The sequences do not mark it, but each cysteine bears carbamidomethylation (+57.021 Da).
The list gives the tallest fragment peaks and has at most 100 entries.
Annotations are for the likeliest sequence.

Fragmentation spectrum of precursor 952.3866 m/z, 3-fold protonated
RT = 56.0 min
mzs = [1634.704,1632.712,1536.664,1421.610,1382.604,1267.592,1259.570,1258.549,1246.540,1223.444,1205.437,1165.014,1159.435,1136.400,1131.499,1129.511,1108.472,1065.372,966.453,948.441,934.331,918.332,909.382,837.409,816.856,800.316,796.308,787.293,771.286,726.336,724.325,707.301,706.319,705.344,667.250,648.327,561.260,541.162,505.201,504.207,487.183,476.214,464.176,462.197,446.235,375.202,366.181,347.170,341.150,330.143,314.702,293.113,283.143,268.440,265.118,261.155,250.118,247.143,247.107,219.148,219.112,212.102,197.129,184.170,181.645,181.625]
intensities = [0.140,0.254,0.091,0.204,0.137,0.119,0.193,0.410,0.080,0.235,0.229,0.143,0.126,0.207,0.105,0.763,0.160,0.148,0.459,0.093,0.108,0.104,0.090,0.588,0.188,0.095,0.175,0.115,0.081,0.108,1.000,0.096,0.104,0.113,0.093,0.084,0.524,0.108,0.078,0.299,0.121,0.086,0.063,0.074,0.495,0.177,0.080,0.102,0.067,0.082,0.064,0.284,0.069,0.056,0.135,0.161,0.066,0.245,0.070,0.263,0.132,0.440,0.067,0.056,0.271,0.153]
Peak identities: 212.102 int PN; 219.148 a(2); 247.143 b(2); 261.155 y(2); 265.118 int YE-CO; 293.113 int YE; 366.181 a(3); 375.202 y(3); 446.235 y(4); 462.197 int SPNY; 464.176 int YDAN; 504.207 int PNYE; 541.162 int M[Oxidation]DYD; 561.260 y(5); 706.319 y(6)-H2O; 707.301 y(6)-NH3; 724.325 y(6); 787.293 b(6); 796.308 int PNYEYE; 816.856 y(13)++; 837.409 y(7); 934.331 b(7); 948.441 y(8)-H2O; 966.453 y(8); 1065.372 b(8); 1129.511 y(9); 1136.400 b(9); 1159.435 b(10)-CH4SO; 1205.437 b(10)-H2O; 1223.444 b(10); 1258.549 y(10); 1421.610 y(11); 1632.712 y(13)
Rank 1: VFM[Oxidation]DYDM[Oxidation]MASPNYEYEIYDANNK
Assignment confidence: 45%
Could also be: VFM[Oxidation]DYDMM[Oxidation]ASPNYEYEIYDANNK, 45%; VFMDYDM[Oxidation]M[Oxidation]ASPNYEYEIYDANNK, 10%
Localization is not certain.
Source protein: Aminopeptidase Y (APE3, P37302)
Location: 382-404

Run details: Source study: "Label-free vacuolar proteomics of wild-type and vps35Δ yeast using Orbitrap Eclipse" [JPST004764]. organism=Saccharomyces cerevisiae. Experimental condition: strain: BY4741; material: isolated vacuoles; genotype: vps35 deletion; time: stationary phase. Cleaved with trypsin. Which instrument and fragmentation? Orbitrap Eclipse and HCD.